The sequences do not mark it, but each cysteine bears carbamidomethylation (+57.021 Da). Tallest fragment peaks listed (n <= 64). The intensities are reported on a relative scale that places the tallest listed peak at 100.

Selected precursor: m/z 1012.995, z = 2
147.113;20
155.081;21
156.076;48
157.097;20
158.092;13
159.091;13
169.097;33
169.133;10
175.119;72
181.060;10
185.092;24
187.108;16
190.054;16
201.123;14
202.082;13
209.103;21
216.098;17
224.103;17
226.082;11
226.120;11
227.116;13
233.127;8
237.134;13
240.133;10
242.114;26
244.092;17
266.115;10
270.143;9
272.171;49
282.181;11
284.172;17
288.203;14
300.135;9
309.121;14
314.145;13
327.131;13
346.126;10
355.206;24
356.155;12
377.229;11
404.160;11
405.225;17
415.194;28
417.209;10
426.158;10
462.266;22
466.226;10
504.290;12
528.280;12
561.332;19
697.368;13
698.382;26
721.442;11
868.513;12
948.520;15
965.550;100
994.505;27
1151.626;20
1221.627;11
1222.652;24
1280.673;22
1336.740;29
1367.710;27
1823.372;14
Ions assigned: 175.119 is y1 +R, 288.203 is y2 +I, 462.266 is y4 +SS, 561.332 is y5 +V, 868.513 is y8 +GLH, 965.550 is y9 +P, 1151.626 is y10 +W, 1280.673 is y11 +E, 1367.710 is y12 +S, 185.092 is b2 +SP, 242.114 is b3 +G, 158.092 is y1-17, 948.520 is y9-17, 224.103 is b3-18, 426.158 is b5-17, 157.097 is a2, 356.155 is internal-PGSN, 405.225 is internal-PGLH, 504.290 is internal-PGLHV, 159.091 is W immonium
Interpretation: SPGSNSQSEWPGLHVSSIR
Match confidence: high, 99%
Could also be: none
Mods: none | Elemental formula: C86H133N27O30 | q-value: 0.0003 | Source protein: MIR domain-containing protein (CHLRE_16g665450v5, A0A2K3CTW4) | Protein's organism: Chlamydomonas reinhardtii

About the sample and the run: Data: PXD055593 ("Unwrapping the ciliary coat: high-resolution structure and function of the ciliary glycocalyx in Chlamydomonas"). Organism: Chlamydomonas reinhardtii. The sample: strain: M32; genotype: wild type; material: isolated cilia. The sample was digested using trypsin. The fragmentation method was HCD, and the measurements were made on Q Exactive HF.